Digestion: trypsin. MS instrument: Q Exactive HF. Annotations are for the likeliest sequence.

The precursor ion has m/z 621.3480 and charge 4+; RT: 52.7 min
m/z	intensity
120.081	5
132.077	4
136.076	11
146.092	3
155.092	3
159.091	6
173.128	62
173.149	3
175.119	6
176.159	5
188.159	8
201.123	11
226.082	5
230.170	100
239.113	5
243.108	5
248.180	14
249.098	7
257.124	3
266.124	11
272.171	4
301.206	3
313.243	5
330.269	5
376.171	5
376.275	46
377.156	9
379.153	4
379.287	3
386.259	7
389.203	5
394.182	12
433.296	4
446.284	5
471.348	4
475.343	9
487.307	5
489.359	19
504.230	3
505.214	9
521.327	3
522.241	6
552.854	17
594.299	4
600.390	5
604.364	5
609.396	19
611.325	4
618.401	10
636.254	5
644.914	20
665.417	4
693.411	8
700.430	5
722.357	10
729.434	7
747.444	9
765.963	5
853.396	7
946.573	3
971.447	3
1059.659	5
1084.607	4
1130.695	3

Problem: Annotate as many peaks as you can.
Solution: a2 = 173.128, b2 = 201.123, intact tag = 230.170, int. NQ = 243.108, int. QQ = 257.124, int. QH = 266.124, y1 = 376.275, int. QQH = 394.182, y2-H2O = 471.348, int. K(tmt)E = 487.307, y2 = 489.359, int. QQHQ = 522.241, y5++ = 552.854, b5 = 594.299, y3-H2O = 600.390, y6++ = 609.396, y3 = 618.401, y7++ = 644.914, y8-NH3++ = 700.430, b6 = 722.357, y4-H2O = 729.434, y4 = 747.444, y9++ = 765.963, b7 = 853.396

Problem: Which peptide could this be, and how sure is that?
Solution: TVQQHQMVNQALK(tmt)EEIK(tmt)
Estimated confidence: high
Next best: nothing close

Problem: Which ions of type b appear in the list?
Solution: b2, b5, b6 and b7.

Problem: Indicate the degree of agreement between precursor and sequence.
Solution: The calculated m/z comes out at 621.3518, for an error of -6.0 ppm.

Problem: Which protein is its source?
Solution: BolA-like protein 3 (Bola3, Q8CEI1), residues 80 to 96.